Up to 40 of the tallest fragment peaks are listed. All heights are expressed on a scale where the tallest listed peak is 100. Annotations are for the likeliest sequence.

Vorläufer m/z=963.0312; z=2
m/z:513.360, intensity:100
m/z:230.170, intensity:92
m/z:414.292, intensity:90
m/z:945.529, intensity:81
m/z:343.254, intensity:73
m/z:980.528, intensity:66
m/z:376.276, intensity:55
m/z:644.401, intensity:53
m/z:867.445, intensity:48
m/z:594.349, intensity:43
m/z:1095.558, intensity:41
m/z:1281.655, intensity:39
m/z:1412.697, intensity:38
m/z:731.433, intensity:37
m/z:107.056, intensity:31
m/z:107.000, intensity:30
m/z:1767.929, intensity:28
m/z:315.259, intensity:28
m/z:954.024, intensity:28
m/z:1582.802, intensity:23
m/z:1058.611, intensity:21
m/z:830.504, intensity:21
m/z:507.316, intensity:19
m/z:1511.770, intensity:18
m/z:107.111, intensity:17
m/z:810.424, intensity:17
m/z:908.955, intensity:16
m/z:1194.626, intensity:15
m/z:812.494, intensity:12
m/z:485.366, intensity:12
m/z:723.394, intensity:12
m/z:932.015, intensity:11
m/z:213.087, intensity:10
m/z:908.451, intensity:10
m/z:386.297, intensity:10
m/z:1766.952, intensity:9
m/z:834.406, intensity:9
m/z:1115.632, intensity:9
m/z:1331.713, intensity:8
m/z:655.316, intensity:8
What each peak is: 376.276: y1 | 507.316: y2 | 594.349: y3 | 723.394: y4 | 810.424: y5 | 867.445: y6 | 980.528: y7 | 1095.558: y8 | 1194.626: y9 | 1281.655: y10 | 1412.697: y11 | 1511.770: y12 | 1582.802: y13 | 343.254: b1 | 414.292: b2 | 513.360: b3 | 644.401: b4 | 731.433: b5 | 830.504: b6 | 945.529: b7 | 1058.611: b8 | 1115.632: b9 | 1331.713: b11 | 812.494: b6-H2O | 315.259: a1 | 386.297: a2 | 485.366: a3 | 954.024: precursor-H2O++ | 230.170: tag ion
Assignment: [+229.1629]-LAVMSVDLGSESMK[+229.1629] (0.99)
PTMs: a TMT 6/10/11-plex tag on the N-terminus and a TMT 6/10/11-plex tag on K14; Precursor mass error: +3.3 ppm; Bonds covered: 13 of 13; Source protein: Hypoxia up-regulated protein 1 (Hyou1, Q63617); Location: 33-46; Measured neutral mass: 1924.048 Da

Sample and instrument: The origin of the sample is Rattus norvegicus. Experimental condition: material: adenohypophysis; multiplexed conditions: negative control and GnRH (gonadorelin) treated. Proteolytic enzyme: trypsin. Instrument: Q Exactive HF; fragmentation: HCD.